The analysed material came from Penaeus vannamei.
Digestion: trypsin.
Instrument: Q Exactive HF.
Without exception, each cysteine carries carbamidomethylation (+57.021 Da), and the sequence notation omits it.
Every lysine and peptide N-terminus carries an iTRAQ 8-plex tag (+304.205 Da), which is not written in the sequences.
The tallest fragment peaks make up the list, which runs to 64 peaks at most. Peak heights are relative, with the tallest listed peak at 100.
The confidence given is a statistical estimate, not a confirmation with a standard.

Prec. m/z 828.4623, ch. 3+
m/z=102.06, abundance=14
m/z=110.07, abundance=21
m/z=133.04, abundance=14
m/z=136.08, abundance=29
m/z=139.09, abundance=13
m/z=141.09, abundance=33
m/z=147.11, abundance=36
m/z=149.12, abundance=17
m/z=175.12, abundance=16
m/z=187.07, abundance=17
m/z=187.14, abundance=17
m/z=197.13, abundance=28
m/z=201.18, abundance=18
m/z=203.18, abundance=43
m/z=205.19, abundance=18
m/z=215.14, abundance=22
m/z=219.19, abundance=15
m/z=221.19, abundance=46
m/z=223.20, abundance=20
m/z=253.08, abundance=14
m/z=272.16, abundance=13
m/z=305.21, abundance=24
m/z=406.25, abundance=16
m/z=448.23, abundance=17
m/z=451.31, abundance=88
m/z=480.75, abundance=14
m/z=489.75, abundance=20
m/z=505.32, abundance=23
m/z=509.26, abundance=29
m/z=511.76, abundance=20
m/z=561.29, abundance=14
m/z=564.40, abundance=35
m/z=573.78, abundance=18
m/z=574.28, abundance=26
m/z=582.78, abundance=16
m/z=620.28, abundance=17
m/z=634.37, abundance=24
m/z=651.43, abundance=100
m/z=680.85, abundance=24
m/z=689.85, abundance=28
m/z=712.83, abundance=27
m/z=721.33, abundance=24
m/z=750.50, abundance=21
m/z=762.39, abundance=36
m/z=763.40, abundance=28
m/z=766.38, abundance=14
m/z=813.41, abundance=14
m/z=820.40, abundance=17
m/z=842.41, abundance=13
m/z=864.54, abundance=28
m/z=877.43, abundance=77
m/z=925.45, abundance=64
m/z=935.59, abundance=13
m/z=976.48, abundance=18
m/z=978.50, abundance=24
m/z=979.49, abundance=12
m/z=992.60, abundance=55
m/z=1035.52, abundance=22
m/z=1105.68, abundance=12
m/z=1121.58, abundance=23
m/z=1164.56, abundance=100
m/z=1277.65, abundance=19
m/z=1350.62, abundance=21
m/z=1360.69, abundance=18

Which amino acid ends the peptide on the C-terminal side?
Lysine, written K.

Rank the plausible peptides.
TVEENTGEITLGANVSLK, 0.99

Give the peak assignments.
immonium E = 102.06, TLG internal = 272.16, b1 = 406.25, y1 = 451.31, b2 = 505.32, y2 = 564.40, b3 = 634.37, y3 = 651.43, y4 = 750.50, b4 = 763.40, y5 = 864.54, y6 = 935.59, b6 = 978.50, y7 = 992.60, b7 = 1035.52, y8 = 1105.68, b8 = 1164.56, b9 = 1277.65, b10-H2O = 1360.69

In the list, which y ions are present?
y1, y2, y3, y4, y5, y6, y7 and y8.

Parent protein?
Xanthine dehydrogenase (C7M84_013571, A0A3R7NW33), residues 286 to 303.

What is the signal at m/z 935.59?
The peak at m/z 935.59 belongs to y6, i.e. the last 6 residues (ANVSLK), charge 1+.